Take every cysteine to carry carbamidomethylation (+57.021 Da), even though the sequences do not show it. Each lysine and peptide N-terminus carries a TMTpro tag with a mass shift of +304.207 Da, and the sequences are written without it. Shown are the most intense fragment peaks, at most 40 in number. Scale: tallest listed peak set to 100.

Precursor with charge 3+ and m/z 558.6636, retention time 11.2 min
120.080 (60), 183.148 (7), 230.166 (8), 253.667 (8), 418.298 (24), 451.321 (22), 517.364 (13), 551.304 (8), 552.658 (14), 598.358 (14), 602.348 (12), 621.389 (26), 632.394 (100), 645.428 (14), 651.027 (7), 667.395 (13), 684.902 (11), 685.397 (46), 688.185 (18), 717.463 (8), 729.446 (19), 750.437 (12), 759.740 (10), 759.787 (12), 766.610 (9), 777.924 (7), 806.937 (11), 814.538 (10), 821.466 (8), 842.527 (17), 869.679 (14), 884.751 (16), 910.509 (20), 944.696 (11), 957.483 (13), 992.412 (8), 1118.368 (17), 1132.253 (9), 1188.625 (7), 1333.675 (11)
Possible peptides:
  LVDPLFSM(+15.99)K - secure
Modifications: oxidation on M8
Calculated mass: 1672.9719 Da
Intensity explained: 54%
Cleavages seen: 8 of 8
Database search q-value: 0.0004
Taxon: Homo sapiens
Order taken from the database: none
Ions assigned: [(451.321, "y1"), (598.358, "y2"), (685.397, "y3"), (418.298, "b1"), (517.364, "b2"), (632.394, "b3"), (729.446, "b4"), (842.527, "b5"), (621.389, "y3-CH4SO"), (814.538, "a5"), (552.658, "precursor-H2O+++"), (120.080, "Imm-F")]

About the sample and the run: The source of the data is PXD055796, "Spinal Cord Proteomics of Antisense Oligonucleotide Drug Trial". The sample was obtained from Homo sapiens. Experimental condition: run type: fraction series; material: spinal cord tissue; extract: high-pH reversed-phase peptide fraction; fraction: 28. Protease used: trypsin. Acquired on Orbitrap Astral with HCD.